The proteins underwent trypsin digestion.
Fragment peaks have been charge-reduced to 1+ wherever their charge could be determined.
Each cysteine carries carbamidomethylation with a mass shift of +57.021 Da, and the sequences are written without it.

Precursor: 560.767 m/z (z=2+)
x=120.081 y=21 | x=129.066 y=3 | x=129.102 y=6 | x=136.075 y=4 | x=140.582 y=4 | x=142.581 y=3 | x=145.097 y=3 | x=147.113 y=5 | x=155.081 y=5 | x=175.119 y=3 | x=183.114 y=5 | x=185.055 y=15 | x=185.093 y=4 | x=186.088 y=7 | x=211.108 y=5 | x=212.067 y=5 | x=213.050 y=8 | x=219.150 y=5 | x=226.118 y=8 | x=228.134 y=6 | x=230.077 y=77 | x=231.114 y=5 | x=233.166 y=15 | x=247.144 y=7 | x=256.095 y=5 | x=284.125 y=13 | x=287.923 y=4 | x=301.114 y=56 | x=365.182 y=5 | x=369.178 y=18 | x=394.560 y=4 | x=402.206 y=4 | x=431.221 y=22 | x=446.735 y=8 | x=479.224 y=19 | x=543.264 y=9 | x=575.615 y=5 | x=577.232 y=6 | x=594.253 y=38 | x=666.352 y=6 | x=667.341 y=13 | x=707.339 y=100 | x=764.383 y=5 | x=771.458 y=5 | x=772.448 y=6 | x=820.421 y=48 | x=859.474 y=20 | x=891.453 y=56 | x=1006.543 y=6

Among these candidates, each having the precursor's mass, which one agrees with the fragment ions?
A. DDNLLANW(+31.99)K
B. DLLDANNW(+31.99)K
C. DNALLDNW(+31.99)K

Answer: C
Per candidate, the matched b and y ions number 3 for A, 3 for B and 9 for C.

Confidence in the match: probable
Marked peaks: y5 = 707.339, b2 = 230.077, y7 = 891.453, b3 = 301.114, y6 = 820.421, y4 = 594.253, y3 = 479.224, b2-NH3 = 213.050, int NA = 186.088, y1-H2O = 129.102, y4-NH3 = 577.232, y1 = 147.113, y2 = 365.182, b2-H2O = 212.067